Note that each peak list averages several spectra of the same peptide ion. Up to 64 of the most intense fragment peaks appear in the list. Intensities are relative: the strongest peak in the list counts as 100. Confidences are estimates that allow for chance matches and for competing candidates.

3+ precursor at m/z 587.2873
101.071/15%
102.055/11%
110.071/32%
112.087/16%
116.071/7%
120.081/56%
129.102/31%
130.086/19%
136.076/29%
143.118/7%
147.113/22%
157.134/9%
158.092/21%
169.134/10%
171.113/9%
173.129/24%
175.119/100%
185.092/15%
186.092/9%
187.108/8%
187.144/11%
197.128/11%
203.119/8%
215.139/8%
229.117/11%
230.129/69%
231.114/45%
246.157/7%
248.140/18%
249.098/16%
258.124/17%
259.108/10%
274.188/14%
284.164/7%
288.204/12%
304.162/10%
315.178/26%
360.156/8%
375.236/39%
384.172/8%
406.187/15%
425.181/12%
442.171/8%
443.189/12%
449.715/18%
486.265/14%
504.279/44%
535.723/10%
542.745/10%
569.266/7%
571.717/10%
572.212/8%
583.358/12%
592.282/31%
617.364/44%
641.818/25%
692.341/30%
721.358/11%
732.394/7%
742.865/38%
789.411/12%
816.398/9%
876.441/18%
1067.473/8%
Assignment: QFTTVVADSGDIESIR with a sodium ion in place of a proton (+21.982 Da); the site is not settled
Conf.: confident, 99%
Protein match: Transaldolase A (talA, P0A867)
Protein positions: 9-24
Interpreted peaks:
101.071/15% a1
102.055/11% E immonium
110.071/32% ?
112.087/16% R-17 immonium
116.071/7% ?
120.081/56% F immonium
129.102/31% ?
130.086/19% ?
136.076/29% ?
143.118/7% internal VA-28
147.113/22% ?
157.134/9% ?
158.092/21% y1-17
169.134/10% ?
171.113/9% internal VA
173.129/24% ?
175.119/100% y1
185.092/15% ?
186.092/9% ?
187.108/8% ?
187.144/11% ?
197.128/11% ?
203.119/8% ?
215.139/8% ?
229.117/11% internal DI
230.129/69% ?
231.114/45% ?
246.157/7% ?
248.140/18% a2
249.098/16% ?
258.124/17% b2-18
259.108/10% b2-17
274.188/14% ?
284.164/7% ?
288.204/12% y2
304.162/10% ?
315.178/26% ?
360.156/8% b3-17
375.236/39% y3
384.172/8% ?
406.187/15% ?
425.181/12% ?
442.171/8% ?
443.189/12% ?
449.715/18% ?
486.265/14% y4-18
504.279/44% y4
535.723/10% ?
542.745/10% y10^2+
569.266/7% ?
571.717/10% ?
572.212/8% ?
583.358/12% ?
592.282/31% y11^2+
617.364/44% y5
641.818/25% y12^2+
692.341/30% y13^2+
721.358/11% ?
732.394/7% y6
742.865/38% y14^2+
789.411/12% y7
816.398/9% y15^2+
876.441/18% y8
1067.473/8% y10-17

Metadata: The sample comes from Escherichia coli. The fragmentation method was HCD.